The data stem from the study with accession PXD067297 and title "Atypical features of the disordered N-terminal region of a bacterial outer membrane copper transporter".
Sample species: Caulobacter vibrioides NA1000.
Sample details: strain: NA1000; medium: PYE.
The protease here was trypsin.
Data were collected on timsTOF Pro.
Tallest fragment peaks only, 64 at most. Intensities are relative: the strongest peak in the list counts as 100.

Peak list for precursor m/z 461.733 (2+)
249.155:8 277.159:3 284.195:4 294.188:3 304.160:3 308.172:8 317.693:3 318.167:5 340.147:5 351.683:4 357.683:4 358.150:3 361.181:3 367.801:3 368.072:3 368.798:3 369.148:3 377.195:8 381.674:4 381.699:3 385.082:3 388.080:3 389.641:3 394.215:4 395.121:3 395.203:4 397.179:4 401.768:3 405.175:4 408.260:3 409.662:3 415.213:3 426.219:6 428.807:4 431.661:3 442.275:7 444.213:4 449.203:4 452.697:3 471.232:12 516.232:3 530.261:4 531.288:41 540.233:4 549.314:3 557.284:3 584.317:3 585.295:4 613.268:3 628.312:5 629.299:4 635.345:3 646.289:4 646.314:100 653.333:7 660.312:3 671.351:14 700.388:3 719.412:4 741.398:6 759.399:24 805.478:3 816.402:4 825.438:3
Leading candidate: YLDGLADR
Probability correct: 0.99
Modified residues: none
Chemical formula: C40H63N11O14
Calculated monoisotopic mass: 921.4556 Da
Share of listed intensity explained: 41%
Protein: M28 Zn-Peptidase (CCNA_00933, A0A0H3C4Z2)
Residues: 273-280
Organism: Caulobacter vibrioides
Neutral mass: 921.451 Da
Peak annotations: 646.314 (y6), 531.288 (y5), 759.399 (y7), 449.203 (b4), 361.181 (y3)